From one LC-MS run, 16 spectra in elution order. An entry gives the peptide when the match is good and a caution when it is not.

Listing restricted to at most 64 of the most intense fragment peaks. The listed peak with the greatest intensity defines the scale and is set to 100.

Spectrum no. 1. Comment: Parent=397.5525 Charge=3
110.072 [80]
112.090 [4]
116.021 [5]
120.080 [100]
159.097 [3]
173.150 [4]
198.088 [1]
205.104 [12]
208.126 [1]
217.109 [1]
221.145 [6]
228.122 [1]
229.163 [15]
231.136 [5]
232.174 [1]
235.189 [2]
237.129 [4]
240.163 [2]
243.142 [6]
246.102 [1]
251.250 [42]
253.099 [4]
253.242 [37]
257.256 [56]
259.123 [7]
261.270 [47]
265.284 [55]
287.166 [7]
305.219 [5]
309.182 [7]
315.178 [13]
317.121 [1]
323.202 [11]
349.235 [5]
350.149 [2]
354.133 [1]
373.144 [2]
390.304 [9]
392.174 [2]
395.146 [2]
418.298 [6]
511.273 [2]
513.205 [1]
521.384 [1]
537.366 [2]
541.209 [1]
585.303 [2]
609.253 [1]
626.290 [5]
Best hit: no peptide assigned
Observed mass: 1189.636 Da

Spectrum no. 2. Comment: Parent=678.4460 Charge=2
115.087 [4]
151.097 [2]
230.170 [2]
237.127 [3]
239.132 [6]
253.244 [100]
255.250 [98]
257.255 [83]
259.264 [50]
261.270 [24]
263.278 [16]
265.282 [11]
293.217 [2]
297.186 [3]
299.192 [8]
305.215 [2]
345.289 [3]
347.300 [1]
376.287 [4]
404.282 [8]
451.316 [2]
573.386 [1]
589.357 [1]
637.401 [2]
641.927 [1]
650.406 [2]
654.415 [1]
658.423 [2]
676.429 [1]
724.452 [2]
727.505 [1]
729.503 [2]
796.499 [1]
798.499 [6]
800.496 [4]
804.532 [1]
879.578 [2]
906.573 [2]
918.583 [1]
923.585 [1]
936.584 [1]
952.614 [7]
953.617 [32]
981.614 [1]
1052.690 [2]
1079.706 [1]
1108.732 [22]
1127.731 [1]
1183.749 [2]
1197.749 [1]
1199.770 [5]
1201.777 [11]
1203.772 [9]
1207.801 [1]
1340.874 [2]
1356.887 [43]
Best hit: no peptide assigned
Observed mass: 1354.877 Da

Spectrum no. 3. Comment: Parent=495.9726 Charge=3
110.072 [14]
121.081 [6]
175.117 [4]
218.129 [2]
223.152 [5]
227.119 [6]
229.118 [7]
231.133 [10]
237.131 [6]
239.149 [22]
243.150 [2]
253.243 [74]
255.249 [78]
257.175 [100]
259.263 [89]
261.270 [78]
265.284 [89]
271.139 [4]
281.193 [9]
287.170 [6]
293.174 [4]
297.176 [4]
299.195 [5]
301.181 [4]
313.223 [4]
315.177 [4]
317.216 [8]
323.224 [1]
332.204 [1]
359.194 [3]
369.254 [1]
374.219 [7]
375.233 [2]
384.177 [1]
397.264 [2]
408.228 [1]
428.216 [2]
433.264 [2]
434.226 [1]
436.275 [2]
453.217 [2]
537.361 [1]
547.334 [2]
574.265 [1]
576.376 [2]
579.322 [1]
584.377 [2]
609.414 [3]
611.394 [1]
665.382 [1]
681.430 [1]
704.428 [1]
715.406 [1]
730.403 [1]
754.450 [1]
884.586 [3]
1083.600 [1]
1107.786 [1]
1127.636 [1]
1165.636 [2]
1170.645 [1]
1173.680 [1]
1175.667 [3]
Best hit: no confident match
Observed mass: 1484.896 Da

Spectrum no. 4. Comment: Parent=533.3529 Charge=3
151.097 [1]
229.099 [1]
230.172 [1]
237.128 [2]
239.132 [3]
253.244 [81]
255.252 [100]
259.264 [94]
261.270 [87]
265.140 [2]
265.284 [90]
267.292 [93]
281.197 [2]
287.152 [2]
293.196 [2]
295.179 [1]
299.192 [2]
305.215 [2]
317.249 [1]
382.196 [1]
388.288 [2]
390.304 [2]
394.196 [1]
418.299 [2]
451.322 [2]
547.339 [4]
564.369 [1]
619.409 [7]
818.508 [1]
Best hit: no reliable match
Observed mass: 1597.037 Da

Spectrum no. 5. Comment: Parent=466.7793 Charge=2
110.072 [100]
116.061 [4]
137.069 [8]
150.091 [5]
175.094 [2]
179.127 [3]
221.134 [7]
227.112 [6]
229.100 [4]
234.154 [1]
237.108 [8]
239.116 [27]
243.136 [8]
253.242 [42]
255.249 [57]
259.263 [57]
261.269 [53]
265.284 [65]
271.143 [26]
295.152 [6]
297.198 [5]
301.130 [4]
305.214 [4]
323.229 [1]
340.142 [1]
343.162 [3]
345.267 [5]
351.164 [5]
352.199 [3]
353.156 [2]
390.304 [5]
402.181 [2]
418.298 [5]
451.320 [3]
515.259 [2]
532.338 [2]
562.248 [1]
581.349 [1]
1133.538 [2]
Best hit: unknown
Observed mass: 931.544 Da

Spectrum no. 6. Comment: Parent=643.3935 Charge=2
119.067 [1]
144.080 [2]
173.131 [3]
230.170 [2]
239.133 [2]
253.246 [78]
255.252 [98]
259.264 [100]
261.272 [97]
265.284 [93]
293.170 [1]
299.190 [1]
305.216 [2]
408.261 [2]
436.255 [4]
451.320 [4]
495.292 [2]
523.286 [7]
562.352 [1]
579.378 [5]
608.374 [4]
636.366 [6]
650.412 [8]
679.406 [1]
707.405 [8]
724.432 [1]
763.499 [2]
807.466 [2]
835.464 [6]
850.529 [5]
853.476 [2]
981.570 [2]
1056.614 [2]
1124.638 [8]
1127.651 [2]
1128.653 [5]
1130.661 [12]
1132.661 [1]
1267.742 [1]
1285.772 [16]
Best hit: not identified
Observed mass: 1284.772 Da

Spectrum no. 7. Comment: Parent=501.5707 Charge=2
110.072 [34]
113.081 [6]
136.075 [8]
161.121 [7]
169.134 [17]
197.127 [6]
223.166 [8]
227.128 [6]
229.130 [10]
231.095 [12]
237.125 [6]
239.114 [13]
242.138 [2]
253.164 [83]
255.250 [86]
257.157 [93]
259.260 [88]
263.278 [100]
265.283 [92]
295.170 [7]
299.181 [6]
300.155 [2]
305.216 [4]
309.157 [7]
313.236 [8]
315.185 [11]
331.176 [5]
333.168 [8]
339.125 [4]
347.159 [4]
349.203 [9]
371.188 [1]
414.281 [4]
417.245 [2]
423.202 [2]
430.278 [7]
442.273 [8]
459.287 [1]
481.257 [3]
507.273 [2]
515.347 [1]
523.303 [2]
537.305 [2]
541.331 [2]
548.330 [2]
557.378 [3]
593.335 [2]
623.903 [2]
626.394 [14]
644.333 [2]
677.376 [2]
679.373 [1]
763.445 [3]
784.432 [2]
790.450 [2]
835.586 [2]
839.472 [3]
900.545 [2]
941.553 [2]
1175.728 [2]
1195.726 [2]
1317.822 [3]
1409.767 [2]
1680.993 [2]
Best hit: unknown
Observed mass: 1001.127 Da

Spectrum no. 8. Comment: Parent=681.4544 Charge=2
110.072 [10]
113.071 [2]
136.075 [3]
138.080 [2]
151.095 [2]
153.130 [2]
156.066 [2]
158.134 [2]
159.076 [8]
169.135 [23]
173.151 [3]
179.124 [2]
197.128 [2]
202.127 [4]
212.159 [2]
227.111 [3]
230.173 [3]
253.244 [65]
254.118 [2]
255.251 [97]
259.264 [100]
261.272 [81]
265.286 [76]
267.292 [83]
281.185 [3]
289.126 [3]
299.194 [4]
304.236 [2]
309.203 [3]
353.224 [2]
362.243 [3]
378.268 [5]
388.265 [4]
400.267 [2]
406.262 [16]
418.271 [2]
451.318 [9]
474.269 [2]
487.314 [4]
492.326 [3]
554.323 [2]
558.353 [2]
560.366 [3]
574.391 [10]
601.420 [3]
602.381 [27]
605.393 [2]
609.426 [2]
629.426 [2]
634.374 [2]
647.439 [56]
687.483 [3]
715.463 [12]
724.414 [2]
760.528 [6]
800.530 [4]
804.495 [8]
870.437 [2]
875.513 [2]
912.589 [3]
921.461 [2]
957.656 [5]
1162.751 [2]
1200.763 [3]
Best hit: none found
Observed mass: 1360.894 Da

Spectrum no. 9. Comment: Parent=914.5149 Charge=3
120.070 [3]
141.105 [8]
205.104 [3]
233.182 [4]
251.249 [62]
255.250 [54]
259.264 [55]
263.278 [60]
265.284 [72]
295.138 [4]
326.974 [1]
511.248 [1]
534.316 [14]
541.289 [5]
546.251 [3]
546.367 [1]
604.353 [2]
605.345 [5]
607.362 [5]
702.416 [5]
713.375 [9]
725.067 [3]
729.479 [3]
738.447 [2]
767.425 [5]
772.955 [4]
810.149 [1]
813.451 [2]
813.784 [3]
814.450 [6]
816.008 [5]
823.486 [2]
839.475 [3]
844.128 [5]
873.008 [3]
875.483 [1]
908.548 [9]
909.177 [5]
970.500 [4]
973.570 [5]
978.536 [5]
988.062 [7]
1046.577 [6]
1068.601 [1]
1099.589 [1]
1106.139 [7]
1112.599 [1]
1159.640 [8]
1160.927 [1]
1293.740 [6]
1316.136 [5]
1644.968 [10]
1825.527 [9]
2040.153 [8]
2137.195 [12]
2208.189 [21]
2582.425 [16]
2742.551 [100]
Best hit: (tmtpro)-TQAPPTPDK(tmtpro)VQMTWTK(tmtpro) (tentative)
Observed mass: 2740.523 Da
Labelled peaks: 534.316 b2, 2137.195 y13, 2040.153 y12, 1159.640 y15-H2O^2, 702.416 b4, 541.289 y6-NH3^2, 772.955 b9^2, 873.008 y9^2, 738.447 y3, 1112.599 b8

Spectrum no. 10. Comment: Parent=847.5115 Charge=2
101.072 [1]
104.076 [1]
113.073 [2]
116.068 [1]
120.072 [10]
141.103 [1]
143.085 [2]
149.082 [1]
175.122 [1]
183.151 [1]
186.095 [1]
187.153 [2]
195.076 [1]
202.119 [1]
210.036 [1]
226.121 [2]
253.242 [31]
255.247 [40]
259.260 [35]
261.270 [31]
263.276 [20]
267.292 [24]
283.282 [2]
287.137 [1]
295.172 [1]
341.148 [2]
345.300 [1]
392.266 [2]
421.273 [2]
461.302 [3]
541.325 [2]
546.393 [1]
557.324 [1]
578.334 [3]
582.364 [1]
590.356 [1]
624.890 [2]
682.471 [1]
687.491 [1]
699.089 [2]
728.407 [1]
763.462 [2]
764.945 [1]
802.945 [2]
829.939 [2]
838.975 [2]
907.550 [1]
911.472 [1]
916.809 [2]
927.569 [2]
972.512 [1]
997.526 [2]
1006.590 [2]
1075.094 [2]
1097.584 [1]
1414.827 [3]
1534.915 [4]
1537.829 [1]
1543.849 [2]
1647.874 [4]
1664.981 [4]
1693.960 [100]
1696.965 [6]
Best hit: unidentified
Observed mass: 1693.008 Da

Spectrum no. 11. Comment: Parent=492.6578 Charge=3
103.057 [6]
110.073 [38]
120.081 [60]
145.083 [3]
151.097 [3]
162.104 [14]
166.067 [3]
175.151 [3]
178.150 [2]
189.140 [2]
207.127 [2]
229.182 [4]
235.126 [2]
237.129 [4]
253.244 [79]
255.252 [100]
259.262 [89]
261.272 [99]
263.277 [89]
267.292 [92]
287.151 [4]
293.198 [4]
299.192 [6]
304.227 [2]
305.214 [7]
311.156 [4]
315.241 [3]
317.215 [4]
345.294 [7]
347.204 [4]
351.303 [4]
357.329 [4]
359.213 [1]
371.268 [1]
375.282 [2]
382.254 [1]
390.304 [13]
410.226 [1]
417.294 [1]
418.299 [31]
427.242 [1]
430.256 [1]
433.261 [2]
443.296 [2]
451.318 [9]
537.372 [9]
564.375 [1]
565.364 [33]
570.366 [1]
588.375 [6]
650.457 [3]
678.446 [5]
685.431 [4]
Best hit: (tmtpro)-LFLLPHK(tmtpro) (tentative)
Observed mass: 1474.952 Da
Labelled peaks: 120.081 Imm-F, 110.073 Imm-H, 565.364 b2, 418.299 b1, 390.304 a1, 451.318 y1, 537.372 a2, 305.214 tag ion, 588.375 y2, 678.446 b3, 685.431 y3, 650.457 a3, 570.366 y2-H2O

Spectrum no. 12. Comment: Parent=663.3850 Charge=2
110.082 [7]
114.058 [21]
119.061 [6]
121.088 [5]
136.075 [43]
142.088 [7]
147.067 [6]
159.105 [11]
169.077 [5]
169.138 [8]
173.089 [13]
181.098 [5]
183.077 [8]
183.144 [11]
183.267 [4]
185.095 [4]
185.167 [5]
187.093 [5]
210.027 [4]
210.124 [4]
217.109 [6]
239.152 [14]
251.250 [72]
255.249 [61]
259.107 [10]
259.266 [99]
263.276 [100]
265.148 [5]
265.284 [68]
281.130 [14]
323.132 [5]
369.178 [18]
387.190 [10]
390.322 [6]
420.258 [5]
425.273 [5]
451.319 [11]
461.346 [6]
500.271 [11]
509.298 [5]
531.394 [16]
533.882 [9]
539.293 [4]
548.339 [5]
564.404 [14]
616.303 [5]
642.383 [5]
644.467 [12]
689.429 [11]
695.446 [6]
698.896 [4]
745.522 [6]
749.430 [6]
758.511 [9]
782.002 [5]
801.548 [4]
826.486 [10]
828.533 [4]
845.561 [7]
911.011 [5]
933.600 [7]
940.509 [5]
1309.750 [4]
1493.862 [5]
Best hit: (ac)-ASSVLMMIK(tmtpro) (fair)
Observed mass: 1324.755 Da
Labelled peaks: 369.178 b4-H2O, 564.404 y2, 500.271 b5, 451.319 y1, 387.190 b4, 826.486 y4, 183.077 b2-H2O, 695.446 y3

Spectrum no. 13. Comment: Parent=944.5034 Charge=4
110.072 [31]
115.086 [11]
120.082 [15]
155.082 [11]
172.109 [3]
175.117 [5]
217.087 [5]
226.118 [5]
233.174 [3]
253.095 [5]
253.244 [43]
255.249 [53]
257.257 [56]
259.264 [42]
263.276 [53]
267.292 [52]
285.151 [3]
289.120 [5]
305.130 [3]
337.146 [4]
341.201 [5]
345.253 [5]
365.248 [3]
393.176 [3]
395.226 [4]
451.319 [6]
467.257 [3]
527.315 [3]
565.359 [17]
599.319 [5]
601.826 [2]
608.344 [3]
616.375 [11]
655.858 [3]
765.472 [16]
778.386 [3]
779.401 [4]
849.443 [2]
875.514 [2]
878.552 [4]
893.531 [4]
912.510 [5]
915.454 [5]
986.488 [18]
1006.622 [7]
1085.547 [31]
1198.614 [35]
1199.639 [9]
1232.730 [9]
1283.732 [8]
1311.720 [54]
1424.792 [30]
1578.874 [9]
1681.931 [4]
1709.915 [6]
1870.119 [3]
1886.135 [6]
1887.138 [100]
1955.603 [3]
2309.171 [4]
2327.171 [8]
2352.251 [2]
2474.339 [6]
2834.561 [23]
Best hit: unknown
Observed mass: 3773.984 Da

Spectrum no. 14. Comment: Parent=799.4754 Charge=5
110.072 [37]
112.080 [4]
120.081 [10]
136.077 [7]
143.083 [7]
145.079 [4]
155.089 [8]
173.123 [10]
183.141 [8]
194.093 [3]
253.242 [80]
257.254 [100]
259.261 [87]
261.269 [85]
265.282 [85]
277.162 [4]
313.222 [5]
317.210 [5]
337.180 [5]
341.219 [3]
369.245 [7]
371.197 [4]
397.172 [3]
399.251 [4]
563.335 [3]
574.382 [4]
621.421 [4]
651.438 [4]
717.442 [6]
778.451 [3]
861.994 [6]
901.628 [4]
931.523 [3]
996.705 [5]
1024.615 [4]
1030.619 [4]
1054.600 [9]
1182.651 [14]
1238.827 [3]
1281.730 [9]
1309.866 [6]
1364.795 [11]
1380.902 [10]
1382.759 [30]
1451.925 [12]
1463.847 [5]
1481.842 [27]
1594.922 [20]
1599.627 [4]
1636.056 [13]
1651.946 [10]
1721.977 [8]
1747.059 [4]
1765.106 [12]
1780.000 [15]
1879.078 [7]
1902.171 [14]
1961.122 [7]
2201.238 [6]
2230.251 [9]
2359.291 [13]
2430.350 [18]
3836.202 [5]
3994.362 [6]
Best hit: not identified
Observed mass: 3992.341 Da
Seems to contain ions of: (tmtpro)-SK(tmtpro)DDQVTVIGAGVTLHEALAAAELLK(tmtpro)K(tmtpro) (5+, m/z 799.68): 996.705 y3, 1054.600 b4, 1238.827 y5, 1281.730 b6, 1309.866 y6, 1380.902 y7, 1481.842 b8, 1594.922 b9, 1636.056 y10, 1651.946 b10, 1765.106 y11, 1780.000 b12, 1879.078 b13, 1902.171 y12, 2430.350 b18

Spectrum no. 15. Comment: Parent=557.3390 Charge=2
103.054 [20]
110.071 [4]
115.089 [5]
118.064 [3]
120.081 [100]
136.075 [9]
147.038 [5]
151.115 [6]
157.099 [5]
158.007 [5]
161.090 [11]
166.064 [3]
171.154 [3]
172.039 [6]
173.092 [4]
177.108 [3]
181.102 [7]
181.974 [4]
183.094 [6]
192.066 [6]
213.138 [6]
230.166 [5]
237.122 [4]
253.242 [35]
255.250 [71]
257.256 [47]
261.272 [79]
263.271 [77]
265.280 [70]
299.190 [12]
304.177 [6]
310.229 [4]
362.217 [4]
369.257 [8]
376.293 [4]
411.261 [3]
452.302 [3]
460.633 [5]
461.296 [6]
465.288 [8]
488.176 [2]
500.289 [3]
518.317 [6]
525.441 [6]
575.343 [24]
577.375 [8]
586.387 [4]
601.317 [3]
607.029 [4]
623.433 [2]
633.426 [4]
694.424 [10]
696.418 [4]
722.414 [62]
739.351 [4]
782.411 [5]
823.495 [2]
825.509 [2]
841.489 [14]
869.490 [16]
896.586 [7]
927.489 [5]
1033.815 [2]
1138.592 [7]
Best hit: unknown
Observed mass: 1112.663 Da

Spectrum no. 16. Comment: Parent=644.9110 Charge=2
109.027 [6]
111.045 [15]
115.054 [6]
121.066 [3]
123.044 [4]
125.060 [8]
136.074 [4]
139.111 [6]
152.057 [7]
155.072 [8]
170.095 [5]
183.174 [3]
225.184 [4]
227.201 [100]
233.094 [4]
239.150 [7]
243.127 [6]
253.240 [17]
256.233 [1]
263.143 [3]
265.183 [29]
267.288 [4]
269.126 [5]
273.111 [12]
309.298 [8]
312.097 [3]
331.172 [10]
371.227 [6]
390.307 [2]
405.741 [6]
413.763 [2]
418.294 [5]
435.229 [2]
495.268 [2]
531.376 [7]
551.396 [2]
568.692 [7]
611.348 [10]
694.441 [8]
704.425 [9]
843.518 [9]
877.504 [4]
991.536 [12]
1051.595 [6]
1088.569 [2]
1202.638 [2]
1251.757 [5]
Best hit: no peptide assigned
Observed mass: 1287.807 Da

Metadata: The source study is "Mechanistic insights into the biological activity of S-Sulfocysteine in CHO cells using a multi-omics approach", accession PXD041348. The origin of the sample is Cricetulus griseus. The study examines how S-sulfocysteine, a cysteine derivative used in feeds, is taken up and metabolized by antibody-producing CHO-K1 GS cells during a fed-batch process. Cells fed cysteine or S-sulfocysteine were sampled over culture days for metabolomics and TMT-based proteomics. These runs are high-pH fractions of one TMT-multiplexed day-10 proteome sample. Experimental condition: run type: fraction series; strain: CHO-K1 GS; material: cells; extract: tryptic peptides, high pH reversed-phase fraction; fraction: fraction 4. Protease used: trypsin. For these measurements the instrument was timsTOF Pro.